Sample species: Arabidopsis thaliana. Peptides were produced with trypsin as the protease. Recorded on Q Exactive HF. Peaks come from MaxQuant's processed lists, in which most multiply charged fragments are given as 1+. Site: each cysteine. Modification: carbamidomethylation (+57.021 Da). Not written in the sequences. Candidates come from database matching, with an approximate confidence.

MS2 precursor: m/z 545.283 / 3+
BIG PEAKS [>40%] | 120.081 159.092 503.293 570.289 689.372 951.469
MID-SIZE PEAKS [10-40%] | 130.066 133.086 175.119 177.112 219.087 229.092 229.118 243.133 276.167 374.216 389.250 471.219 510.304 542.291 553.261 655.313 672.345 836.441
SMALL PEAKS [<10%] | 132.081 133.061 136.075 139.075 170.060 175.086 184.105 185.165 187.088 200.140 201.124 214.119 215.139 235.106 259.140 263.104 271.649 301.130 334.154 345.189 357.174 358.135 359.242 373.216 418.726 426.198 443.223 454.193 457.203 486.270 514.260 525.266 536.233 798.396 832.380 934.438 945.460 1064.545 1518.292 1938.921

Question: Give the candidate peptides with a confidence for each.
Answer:
1) LENNVIDFWNITR (confidence 0.99)

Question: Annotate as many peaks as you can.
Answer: 120.081 (immonium F); 159.092 (immonium W); 175.119 (y1); 201.124 (internal ID-CO); 214.119 (internal NV); 215.139 (a2); 229.092 (internal NN); 229.118 (internal ID); 235.106 (internal DF-CO); 243.133 (b2); 259.140 (y2-NH3); 263.104 (internal DF); 276.167 (y2); 301.130 (internal WN); 334.154 (internal FW); 345.189 (y5++); 357.174 (b3); 358.135 (internal ENN); 389.250 (y3); 418.726 (y6++); 443.223 (a4); 454.193 (b4-NH3); 457.203 (internal ENNV); 471.219 (b4); 486.270 (y4-NH3); 503.293 (y4); 542.291 (a5); 553.261 (b5-NH3); 570.289 (b5); 672.345 (y5-NH3); 689.372 (y5); 798.396 (b7); 836.441 (y6); 934.438 (y7-NH3); 945.460 (b8); 951.469 (y7); 1064.545 (y8)

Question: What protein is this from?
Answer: Probable phosphoinositide phosphatase SAC9 (SAC9, Q7XZU0), residues 1060 to 1072; it is shared, with other genes numbering 4.

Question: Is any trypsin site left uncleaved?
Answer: The peptide contains none.